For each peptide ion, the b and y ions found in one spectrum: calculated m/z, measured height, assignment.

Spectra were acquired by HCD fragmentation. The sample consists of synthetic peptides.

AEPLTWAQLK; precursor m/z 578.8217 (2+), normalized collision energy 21
147.1128 1 y1
201.0870 9 b2
260.1969 1 y2
298.1397 1 b3
388.2554 1 y3
411.2238 1 b4
459.2926 1 y4
478.7818 100 y8 2+
512.2715 1 b5
543.3031 1 y9 2+
645.3719 2 y5
698.3508 1 b6
746.4196 5 y6
769.3879 1 b7
859.5036 1 y7
897.4465 1 b8
956.5564 12 y8
1010.5306 1 b9

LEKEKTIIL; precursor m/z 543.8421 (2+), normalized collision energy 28
132.1019 23 y1
243.1339 51 b2
245.1860 53 y2
358.2700 1 y3
365.2107 1 b6 2+
371.2289 6 b3
421.7527 30 b7 2+
422.7787 45 y7 2+
459.3177 2 y4
478.2948 100 b8 2+
487.3000 22 y8 2+
500.2715 12 b4
587.4127 8 y5
628.3665 9 b5
716.4553 20 y6
729.4141 21 b6
842.4982 89 b7
844.5502 60 y7
955.5823 26 b8
973.5928 12 y8

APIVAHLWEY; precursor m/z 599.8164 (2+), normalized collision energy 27
169.0972 66 b2
182.0812 89 y1
282.1812 33 b3
311.1237 20 y2
351.7185 2 b7 2+
381.2496 17 b4
444.7581 23 b8 2+
452.2867 6 b5
497.2031 13 y3
509.2794 66 b9 2+
515.7715 2 y8 2+
564.2979 100 y9 2+
589.3456 19 b6
610.2871 4 y4
702.4297 53 b7
747.3461 15 y5
818.3832 29 y6
888.5090 66 b8
917.4516 63 y7
1017.5516 69 b9
1030.5356 57 y8
1127.5884 8 y9

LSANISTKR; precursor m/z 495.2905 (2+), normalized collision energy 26
175.1190 11 y1
201.1234 30 b2
302.6925 2 y5 2+
303.2139 2 y2
359.7140 14 y6 2+
386.2034 22 b4
395.2325 71 y7 2+
404.2616 8 y3
438.7485 100 y8 2+
491.2936 81 y4
499.2875 10 b5
586.3195 1 b6
604.3777 27 y5
718.4206 40 y6
789.4577 61 y7
876.4897 38 y8

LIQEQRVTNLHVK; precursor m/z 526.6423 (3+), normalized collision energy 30
147.1128 5 y1
227.1754 8 b2
246.1812 4 y2
355.2340 1 b3
383.2401 3 y3
541.8013 1 b9 2+
547.8251 7 y9 2+
612.3464 15 y10 2+
676.3757 100 y11 2+
711.4148 1 y6
732.9177 22 y12 2+
1082.5953 1 b9
1195.6793 1 b10

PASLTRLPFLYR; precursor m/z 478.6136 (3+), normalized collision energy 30
169.0972 13 b2
175.1190 5 y1
256.1292 3 b3
313.6847 4 b6 2+
338.1823 1 y2
348.1974 1 y5 2+
370.2267 1 b7 2+
451.2664 3 y3
470.2609 1 b5
482.7900 1 y7 2+
492.2873 1 b9 2+
533.3138 6 y8 2+
548.8293 1 b10 2+
589.8558 8 y9 2+
598.3348 2 y4
633.3719 86 y10 2+
668.8904 100 y11 2+
695.3875 7 y5
739.4461 1 b7
808.4716 3 y6

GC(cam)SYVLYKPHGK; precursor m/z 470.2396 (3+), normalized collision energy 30
147.1128 8 y1
204.1343 15 y2
218.0594 35 b2
283.6741 2 y5 2+
305.0914 4 b3
341.1932 8 y3
365.2057 12 y6 2+
421.7478 37 y7 2+
438.2459 67 y4
471.2820 52 y8 2+
552.8137 24 y9 2+
566.3409 28 y5
596.3297 100 y10 2+
676.3450 1 y11 2+
729.4042 65 y6
842.4883 64 y7
941.5567 31 y8